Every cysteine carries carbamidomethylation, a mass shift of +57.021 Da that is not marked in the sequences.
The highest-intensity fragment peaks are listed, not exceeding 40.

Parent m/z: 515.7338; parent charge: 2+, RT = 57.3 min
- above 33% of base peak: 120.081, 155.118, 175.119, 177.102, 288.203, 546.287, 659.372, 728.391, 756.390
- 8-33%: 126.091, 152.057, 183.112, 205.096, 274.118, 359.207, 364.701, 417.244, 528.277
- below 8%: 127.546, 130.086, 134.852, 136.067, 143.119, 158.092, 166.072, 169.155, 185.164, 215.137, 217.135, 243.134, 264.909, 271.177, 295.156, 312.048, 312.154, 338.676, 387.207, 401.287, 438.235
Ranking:
* GFS(ph)LEELR 0.99
Monoisotopic mass: 1029.4532 Da
Error: -0.2 ppm
Intensity explained: 76%
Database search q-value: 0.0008
From protein: Large ribosomal subunit protein eL13 (RPL13, P26373)
Protein positions: 75-82
Order not fixed by the main ion series: G1-F2
Matched peaks: 120.081 = imm. F | 158.092 = y1-NH3+ | 175.119 = y1+ | 177.102 = a2+ | 205.096 = b2+ | 215.137 = int(LE-CO) | 243.134 = int(LE) | 271.177 = y2-NH3+ | 274.118 = b3-H3PO4+ | 288.203 = y2+ | 364.701 = y6-H3PO4++ | 387.207 = b4-H3PO4+ | 417.244 = y3+ | 438.235 = y7-H3PO4++ | 528.277 = y4-H2O+ | 546.287 = y4+ | 659.372 = y5+ | 728.391 = y6-H3PO4+

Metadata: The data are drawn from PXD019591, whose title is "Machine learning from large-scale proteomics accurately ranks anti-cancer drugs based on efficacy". In terms of species, the sample is from Homo sapiens. Recorded for this sample: material: cancer cell line. Protease for the digest: trypsin. Spectrometer: Q Exactive Plus.